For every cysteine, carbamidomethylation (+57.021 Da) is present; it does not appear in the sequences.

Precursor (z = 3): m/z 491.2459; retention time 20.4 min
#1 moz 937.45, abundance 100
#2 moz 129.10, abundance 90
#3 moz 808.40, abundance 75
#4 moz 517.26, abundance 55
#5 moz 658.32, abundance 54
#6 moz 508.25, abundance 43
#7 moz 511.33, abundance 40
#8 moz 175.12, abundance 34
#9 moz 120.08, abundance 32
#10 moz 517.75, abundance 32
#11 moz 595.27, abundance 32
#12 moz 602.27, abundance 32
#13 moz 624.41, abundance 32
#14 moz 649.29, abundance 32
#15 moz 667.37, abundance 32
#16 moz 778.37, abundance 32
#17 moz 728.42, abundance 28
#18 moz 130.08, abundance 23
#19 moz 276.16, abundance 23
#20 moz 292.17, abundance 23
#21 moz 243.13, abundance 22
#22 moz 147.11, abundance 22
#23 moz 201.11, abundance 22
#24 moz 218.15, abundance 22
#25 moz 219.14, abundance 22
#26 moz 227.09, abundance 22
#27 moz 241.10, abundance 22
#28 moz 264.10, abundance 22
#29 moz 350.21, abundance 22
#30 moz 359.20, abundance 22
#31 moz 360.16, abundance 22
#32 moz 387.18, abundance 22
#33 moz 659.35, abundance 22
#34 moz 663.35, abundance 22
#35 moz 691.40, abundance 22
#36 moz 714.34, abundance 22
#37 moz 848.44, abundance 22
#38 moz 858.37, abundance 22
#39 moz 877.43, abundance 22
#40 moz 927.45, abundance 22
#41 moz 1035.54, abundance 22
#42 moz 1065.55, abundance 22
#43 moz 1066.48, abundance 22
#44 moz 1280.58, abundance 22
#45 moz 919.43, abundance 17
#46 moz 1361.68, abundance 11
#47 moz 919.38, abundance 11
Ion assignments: {"175.12": "y1", "595.27": "y5", "808.40": "y8", "937.45": "y9", "1065.55": "y10", "658.32": "y12++", "778.37": "b8", "877.43": "b9", "919.43": "y9-H2O", "1280.58": "b13-NH3", "129.10": "a2", "120.08": "imm. F"}
Assignment: GVSYKEGGVESGFR - 98%
Formula: C64H98N18O22; Intensity explained: 38%; Bond coverage: 7 of 13; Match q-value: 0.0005

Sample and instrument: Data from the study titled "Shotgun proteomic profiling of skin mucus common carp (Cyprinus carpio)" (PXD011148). The sample was obtained from Cyprinus carpio. The sample: material: skin mucus; treatment: Ichthyophthirius multifiliis exposure by cohabitation; time: 1 day post-exposure; group: exposed 1 day. Enzymatic digestion was performed using trypsin. The instrument was TripleTOF 5600.